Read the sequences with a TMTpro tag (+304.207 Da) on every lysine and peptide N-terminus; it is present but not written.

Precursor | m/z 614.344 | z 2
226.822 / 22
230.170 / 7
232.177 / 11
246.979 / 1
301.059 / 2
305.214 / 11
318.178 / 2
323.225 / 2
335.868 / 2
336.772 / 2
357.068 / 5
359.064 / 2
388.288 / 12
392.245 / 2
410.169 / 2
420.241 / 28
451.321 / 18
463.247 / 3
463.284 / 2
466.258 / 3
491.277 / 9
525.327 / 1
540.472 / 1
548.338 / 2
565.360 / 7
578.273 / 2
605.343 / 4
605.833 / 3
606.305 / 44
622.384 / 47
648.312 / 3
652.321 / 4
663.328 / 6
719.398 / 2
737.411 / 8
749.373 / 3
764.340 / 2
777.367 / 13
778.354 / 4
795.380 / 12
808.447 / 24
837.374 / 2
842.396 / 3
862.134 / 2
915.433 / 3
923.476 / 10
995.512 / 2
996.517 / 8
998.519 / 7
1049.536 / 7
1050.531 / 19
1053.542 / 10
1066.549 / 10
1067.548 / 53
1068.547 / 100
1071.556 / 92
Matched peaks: y1 451.321 | y3 565.360 | y4 622.384 | y6 808.447 | b1 420.241 | b3 606.305 | b4 663.328 | b6 777.367 | y3-NH3 548.338 | a1 392.245 | a6 749.373 | prec-H2O++ 605.343 | prec-NH3++ 605.833 | intact tag 305.214
ID: DEGGGGK
Conf.: probable
Explained intensity: 32% | Bond coverage: 4 of 6 | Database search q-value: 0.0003 | Observed mass: 1226.673 Da

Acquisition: The proteins had been digested by trypsin. Instrument: Orbitrap Fusion Lumos.